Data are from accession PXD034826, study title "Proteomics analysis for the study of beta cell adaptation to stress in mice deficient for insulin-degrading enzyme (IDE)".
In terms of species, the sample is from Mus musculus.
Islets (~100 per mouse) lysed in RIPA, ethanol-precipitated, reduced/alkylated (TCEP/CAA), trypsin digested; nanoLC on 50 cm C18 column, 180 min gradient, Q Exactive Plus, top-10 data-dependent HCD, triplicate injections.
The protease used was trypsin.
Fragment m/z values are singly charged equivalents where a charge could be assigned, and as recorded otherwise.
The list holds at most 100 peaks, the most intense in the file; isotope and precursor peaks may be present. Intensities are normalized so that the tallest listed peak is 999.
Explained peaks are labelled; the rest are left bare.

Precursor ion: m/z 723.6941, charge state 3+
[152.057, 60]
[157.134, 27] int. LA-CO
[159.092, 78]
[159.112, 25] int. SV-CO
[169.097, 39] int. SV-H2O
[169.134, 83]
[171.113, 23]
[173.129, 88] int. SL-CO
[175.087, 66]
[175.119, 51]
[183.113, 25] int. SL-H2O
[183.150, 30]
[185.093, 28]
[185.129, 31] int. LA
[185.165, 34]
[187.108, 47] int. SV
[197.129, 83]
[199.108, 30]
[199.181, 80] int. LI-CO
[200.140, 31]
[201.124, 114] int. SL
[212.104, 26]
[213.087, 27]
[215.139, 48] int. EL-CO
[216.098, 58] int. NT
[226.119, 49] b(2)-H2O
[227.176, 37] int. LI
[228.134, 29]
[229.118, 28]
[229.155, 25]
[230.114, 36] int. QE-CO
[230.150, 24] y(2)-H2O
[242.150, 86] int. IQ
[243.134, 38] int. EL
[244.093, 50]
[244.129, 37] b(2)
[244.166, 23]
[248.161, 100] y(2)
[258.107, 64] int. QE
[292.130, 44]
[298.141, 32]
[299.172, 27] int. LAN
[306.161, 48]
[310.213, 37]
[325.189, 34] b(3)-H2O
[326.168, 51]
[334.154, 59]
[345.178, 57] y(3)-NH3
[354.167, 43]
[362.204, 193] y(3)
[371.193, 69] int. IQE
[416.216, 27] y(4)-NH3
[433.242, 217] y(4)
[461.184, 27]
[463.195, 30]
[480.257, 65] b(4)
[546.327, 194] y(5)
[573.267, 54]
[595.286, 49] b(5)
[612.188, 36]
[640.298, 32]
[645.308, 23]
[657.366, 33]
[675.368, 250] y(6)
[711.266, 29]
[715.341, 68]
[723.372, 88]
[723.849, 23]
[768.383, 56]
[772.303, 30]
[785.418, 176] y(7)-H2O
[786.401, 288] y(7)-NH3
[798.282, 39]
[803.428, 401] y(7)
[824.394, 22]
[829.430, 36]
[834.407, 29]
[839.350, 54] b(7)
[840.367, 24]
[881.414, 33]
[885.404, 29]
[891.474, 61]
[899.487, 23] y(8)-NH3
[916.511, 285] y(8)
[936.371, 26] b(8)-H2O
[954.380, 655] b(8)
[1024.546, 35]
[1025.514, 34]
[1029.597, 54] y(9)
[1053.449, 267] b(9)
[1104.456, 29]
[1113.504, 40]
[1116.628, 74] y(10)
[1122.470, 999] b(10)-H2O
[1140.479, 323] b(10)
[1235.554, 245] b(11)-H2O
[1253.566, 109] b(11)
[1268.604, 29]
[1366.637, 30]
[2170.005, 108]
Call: [Carbamidomethyl]-VSVHDEDDVSLIQELANTK (medium)
Measured neutral mass: 2168.060 Da